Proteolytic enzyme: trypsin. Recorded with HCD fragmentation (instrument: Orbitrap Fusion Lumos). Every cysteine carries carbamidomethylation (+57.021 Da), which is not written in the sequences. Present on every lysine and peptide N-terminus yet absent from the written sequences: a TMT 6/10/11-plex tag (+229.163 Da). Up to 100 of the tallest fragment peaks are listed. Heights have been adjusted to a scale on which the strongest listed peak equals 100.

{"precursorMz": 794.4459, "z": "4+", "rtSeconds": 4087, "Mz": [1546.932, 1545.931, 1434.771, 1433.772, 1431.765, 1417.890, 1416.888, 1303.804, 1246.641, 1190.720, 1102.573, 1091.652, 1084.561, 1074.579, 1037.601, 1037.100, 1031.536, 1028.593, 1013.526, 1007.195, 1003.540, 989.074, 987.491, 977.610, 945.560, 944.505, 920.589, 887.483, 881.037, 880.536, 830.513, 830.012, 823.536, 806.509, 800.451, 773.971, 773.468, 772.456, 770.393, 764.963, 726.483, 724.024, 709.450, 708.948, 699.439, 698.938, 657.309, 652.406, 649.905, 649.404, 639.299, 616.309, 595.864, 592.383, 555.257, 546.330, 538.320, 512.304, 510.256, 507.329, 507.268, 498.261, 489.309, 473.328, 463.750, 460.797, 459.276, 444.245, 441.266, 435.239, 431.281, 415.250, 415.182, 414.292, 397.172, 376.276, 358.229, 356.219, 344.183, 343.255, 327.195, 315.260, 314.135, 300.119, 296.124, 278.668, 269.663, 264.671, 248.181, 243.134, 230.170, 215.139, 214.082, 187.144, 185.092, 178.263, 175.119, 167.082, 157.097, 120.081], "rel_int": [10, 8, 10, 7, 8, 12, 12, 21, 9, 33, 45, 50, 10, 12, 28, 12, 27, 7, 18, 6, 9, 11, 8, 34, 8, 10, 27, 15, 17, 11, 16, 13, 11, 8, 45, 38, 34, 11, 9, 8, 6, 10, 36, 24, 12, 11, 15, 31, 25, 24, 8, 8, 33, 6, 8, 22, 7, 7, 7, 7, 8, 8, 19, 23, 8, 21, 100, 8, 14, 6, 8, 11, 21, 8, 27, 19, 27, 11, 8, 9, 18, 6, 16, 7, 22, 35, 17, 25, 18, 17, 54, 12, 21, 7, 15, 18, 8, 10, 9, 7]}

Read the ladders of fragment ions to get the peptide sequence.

The 4+ precursor ion, m/z 794.4459, has neutral mass 3173.754 Da.

For the y series, read from the C-terminus and start from water plus a proton (19.018):
y1 376.276: +357.258 = K(+229.16)
y2 473.328: +97.052 = P
y4 726.483: +253.155 = a gap, perhaps P + R
y5 823.536: +97.053 = P
y6 920.589: +97.053 = P
y7 977.610: +57.021 = G
y8 1091.652: +114.042 = N
y9 1190.720: +99.068 = V
y10 1303.804: +113.084 = L/I
y11 1416.888: +113.084 = L/I
y12 1545.931: +129.043 = E
MH+ exceeds the last y ion by 1628.83, corresponding to residues left unassigned

With a proton (1.007) as the starting point, the b ladder from the N-terminus reads:
b1 358.229: +357.222 = Q with the terminal +229.16
b2 459.276: +101.047 = T
b ion 800.451: +341.175 = residues left unassigned
b ion 887.483: +87.032 = S
b ion 944.505: +57.022 = G
b ion 1031.536: +87.031 = S
b ion 1102.573: +71.037 = A

From b 1102.573, y 1545.931 and the neutral mass: 527.27 = residues left unassigned

Together the steps give QT[341.175]SGSA[527.27]ELLVNGPP[253.155]PK, with each open stretch written as its mass. L stands for leucine or isoleucine, which have the same mass.

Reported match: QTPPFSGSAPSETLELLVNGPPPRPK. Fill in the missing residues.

PPF weighs 341.174, for the gap of 341.175.
PSETL weighs 527.259, for the gap of 527.27.
PR weighs 253.154, for the gap of 253.155.
The peptide's calculated mass is 3173.749 Da.

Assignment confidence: very high
Peaks accounted for: y1 376.28 | y2 473.33 | y4 726.48 | y5 823.54 | y6 920.59 | y6²⁺ 460.80 | y7 977.61 | y7²⁺ 489.31 | y8 1091.65 | y8²⁺ 546.33 | y9 1190.72 | y9²⁺ 595.86 | y10 1303.80 | y10²⁺ 652.41 | y11 1416.89 | y11²⁺ 708.95 | y12 1545.93 | y12²⁺ 773.47 | y13²⁺ 830.01 | y14²⁺ 880.54 | y17²⁺ 1037.10 | b1 358.23 | b2 459.28 | b5 800.45 | b6 887.48 | b7 944.51 | b8 1031.54 | b9 1102.57 | y4-NH3 709.45 | y5-NH3 806.51 | y12-NH3²⁺ 764.96 | y17-NH3²⁺ 1028.59 | b2-H2O 441.27 | b3-H2O 538.32 | b8-H2O 1013.53 | b9-H2O 1084.56 | a2 431.28 | a5 772.46 | a8 1003.54 | a9 1074.58 | PS-CO internal 157.10 | PS-H2O internal 167.08 | PS internal 185.09 | TL-CO internal 187.14 | TL internal 215.14 | LE internal 243.13 | PSE-H2O internal 296.12 | PSE internal 314.14 | ETL internal 344.18 | LEL internal 356.22 | PSET internal 415.18 | PSETLE internal 657.31 | immonium F 120.08 | intact tag 230.17 | y12²⁺+i 773.97 | y13²⁺+i 830.51 | y14²⁺+i 881.04 | y17²⁺+i 1037.60 | y11+i 1417.89 | y12+i 1546.93